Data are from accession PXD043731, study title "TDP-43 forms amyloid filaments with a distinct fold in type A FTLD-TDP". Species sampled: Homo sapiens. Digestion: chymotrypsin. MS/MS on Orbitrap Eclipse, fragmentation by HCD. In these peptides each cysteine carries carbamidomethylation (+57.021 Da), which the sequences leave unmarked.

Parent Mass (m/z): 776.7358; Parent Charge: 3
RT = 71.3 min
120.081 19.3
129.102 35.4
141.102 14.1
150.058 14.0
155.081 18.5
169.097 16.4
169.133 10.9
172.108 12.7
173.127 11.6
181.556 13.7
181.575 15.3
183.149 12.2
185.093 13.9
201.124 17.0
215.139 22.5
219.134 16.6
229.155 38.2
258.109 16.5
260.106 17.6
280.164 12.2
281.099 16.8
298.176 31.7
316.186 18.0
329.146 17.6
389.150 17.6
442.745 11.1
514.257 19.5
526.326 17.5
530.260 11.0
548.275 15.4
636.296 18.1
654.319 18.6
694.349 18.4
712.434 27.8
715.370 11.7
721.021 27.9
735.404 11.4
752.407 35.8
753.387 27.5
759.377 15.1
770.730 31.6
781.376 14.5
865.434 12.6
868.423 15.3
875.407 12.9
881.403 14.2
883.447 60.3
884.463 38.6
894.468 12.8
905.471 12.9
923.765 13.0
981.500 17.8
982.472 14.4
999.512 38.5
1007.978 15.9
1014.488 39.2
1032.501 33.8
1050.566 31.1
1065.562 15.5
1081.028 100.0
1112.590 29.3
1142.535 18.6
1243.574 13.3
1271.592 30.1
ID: QAELTEKESSLIDLKEHASSL
Est. probability: 90%
Mods: none; Chemical formula: C99H166N26O38; Bonds covered: 6 of 20; Source protein: ERC protein 2 (ERC2, O15083); Position in protein: 633-653; Taxon: Homo sapiens; Order not shown by the fragments: Q1-E3, L4-L11, L14-E16, H17-S19, S20-L21
Fragment annotation:
172.11  a2
201.12  y2-18
219.13  y2
329.15  b3
442.75  y8^2
514.26  y5
753.39  y7-18
770.73  precursor-18^3
884.46  y16-18^2
981.50  y9-18
982.47  y9-17
999.51  y9
1112.59  y10